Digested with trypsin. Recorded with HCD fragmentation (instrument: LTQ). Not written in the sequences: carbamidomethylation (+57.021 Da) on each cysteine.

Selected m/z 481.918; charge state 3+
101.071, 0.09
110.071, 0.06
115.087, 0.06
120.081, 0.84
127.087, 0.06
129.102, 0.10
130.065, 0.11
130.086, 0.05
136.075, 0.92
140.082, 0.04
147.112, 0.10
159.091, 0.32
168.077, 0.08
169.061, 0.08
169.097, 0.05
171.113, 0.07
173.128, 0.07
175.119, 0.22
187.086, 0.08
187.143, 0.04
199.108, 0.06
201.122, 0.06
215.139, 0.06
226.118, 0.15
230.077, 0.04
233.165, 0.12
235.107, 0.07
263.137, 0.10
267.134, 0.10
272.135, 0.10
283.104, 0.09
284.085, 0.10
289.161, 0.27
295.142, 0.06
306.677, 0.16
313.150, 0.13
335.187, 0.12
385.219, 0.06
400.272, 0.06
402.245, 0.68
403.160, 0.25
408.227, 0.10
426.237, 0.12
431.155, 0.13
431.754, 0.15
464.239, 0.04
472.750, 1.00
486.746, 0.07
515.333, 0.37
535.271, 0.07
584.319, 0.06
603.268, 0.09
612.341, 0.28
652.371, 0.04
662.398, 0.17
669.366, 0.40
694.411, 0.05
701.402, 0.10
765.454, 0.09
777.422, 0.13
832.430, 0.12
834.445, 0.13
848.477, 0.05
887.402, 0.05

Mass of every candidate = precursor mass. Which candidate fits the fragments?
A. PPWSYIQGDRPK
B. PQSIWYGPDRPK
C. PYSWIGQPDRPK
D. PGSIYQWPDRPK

Answer B: PQSIWYGPDRPK. The matched b and y ions number 2 for A, 9 for B, 4 for C and 4 for D.

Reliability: very high
Peaks accounted for: 147.112: y1; 612.341: y5; 306.677: y5++; 669.366: y6; 335.187: y6++; 832.430: y7; 226.118: b2; 313.150: b3; 426.237: b4; 129.102: y1-H2O; 130.086: y1-NH3; 295.142: b3-H2O; 408.227: b4-H2O; 101.071: imm. Q; 136.075: imm. Y; 159.091: imm. W